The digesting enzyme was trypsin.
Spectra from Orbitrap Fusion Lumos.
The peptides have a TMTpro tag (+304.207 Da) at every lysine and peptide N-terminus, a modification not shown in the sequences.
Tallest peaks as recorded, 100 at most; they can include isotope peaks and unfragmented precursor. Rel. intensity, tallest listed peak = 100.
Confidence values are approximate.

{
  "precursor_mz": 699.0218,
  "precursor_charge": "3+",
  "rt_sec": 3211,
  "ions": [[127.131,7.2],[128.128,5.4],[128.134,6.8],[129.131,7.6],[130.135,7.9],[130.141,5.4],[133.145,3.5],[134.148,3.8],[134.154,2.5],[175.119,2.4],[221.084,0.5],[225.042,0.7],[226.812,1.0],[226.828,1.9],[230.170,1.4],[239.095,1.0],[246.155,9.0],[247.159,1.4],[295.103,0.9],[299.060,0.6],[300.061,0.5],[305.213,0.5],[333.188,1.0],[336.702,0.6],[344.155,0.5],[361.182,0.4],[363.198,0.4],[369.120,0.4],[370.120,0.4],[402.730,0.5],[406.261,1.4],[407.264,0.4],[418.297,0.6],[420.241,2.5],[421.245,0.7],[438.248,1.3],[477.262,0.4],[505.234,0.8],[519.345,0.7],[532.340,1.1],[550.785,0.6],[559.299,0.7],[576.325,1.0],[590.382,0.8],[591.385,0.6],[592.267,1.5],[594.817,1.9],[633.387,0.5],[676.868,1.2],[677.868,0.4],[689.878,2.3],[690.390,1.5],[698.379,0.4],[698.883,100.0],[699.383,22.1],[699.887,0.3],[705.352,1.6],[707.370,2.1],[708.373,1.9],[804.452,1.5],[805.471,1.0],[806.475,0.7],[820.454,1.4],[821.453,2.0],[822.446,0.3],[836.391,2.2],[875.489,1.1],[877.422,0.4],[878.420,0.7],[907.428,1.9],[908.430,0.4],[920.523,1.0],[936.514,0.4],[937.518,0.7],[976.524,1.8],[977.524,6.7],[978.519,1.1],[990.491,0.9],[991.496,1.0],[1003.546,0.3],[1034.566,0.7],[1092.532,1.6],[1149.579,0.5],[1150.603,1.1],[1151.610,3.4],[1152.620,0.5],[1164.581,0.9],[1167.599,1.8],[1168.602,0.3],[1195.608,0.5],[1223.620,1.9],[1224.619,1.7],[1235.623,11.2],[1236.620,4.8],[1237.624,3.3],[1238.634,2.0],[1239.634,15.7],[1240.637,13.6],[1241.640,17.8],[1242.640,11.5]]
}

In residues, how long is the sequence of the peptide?
18 residues.

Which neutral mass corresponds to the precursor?
The expression (m/z − 1.00728) × 3 evaluates to 2094.044 Da.

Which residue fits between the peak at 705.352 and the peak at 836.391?
Delta = 131.039; match: methionine (M) (residue mass 131.040).

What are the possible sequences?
{"LNTGNAQNAAMLSGDSAR": 0.99}

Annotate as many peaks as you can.
reporter (127.13) | reporter (128.13) | reporter (128.13) | reporter (129.13) | reporter (130.14) | reporter (130.14) | reporter (133.15) | reporter (134.15) | reporter (134.15) | y(1) (175.12) | y(2) (246.16) | y(2) isotope (247.16) | whole tag (305.21) | y(3) (333.19) | int TGNA (344.16) | b(1) (418.30) | y(5) (505.23) | b(2) (532.34) | y(6) (592.27) | b(3) (633.39) | y(7) (705.35) | b(5) (804.45) | y(8) (836.39) | b(6) (875.49) | y(9) (907.43) | y(9) isotope (908.43) | b(7) (1003.55)
Another precursor seems to contribute: TIASQMVDAR (2+, m/z 698.38): y(3) (361.18) | b(2) (519.35) | b(3) (590.38) | b(5) (805.47) | y(8) (877.42) | b(6) (936.51) | b(8) (1150.60)